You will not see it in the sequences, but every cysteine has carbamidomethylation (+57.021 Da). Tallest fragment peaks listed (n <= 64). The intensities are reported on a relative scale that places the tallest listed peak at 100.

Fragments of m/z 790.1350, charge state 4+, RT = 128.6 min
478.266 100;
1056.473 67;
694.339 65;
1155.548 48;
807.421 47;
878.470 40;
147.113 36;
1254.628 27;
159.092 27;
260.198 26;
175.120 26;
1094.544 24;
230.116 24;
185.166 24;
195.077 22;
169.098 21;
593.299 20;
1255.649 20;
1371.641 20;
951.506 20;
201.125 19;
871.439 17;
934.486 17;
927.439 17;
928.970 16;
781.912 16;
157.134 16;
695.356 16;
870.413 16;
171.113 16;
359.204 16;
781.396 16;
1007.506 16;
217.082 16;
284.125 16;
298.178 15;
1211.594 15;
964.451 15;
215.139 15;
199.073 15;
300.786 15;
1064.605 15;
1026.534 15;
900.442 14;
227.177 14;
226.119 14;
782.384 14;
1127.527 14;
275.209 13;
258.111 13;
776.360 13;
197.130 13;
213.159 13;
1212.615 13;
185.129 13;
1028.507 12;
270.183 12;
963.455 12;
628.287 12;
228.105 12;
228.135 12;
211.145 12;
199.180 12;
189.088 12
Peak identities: 147.11: y1; 478.27: y4; 593.30: y5; 694.34: y6; 807.42: y7; 878.47: y8; 1007.51: y9; 1094.54: y10; 1371.64: y13; 870.41: b9; 927.44: b10; 1056.47: b11; 1155.55: b12; 1254.63: b13; 157.13: int. AL-CO; 169.10: int. PA; 171.11: int. VA; 185.13: int. AL; 189.09: int. SE-CO; 197.13: int. LT-H2O; 199.07: int. SE-H2O; 215.14: int. LT; 217.08: int. SE; 228.14: int. VAG; 258.11: int. AGE; 284.13: int. DPA
Putative IDs:
* SFGHPSSVAGEVVFNTGLGGYSEALTDPAYK (confidence 0.90)
Molecular formula: C142H209N35O47; Monoisotopic mass: 3156.5040 Da; Matched intensity: 54%; Cleavages seen: 14 of 30; Protein match: Carbamoyl-phosphate synthase [ammonia], mitochondrial (Cps1, P07756); Taxon: Rattus norvegicus; Observed mass: 3156.511 Da; Peptide ends: one end was not made by the enzyme; Order not shown by the fragments: S1-A9, F14-L18, G19-Y21, P28-Y30

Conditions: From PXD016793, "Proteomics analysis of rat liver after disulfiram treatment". The specimen is from Rattus norvegicus. The sample: strain: Sprague-Dawley; material: liver; treatment: none (standard diet alone); dose: 0 mg/kg body weight; medium: standard diet; time: 12 weeks. The protease here was trypsin. The spectra come from Q Exactive, and fragmentation was by HCD.